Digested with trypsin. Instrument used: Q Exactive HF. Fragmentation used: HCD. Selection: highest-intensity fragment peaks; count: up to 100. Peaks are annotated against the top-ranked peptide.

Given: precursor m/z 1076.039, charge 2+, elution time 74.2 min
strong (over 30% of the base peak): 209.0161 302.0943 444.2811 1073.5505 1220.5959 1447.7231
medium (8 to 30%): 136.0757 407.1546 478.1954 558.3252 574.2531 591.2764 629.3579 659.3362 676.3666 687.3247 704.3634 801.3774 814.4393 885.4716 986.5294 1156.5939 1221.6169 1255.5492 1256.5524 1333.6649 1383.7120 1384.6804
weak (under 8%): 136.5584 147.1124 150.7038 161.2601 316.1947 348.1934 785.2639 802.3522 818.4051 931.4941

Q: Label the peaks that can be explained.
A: 147.1124: y1 +K; 444.2811: y4 +PSL; 558.3252: y5 +N; 629.3579: y6 +A; 814.4393: y8 +GQ; 885.4716: y9 +A; 986.5294: y10 +T; 1073.5505: y11 +S; 1220.5959: y12 +M(+15.99); 1333.6649: y13 +L; 1447.7231: y14 +N; 348.1934: b3 +IAY; 591.2764: b5 +EN; 704.3634: b6 +I; 818.4051: b7 +N; 931.4941: b8 +L; 1156.5939: y12-CH4SO; 574.2531: b5-NH3; 687.3247: b6-NH3; 801.3774: b7-NH3; 676.3666: a6; 407.1546: internal YEN; 478.1954: internal AYEN; 136.0757: immonium Y

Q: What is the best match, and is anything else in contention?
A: IAYENINLM(+15.99)STAGQANPSLK
Probability correct: 99%

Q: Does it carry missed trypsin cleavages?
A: Missed sites: 0.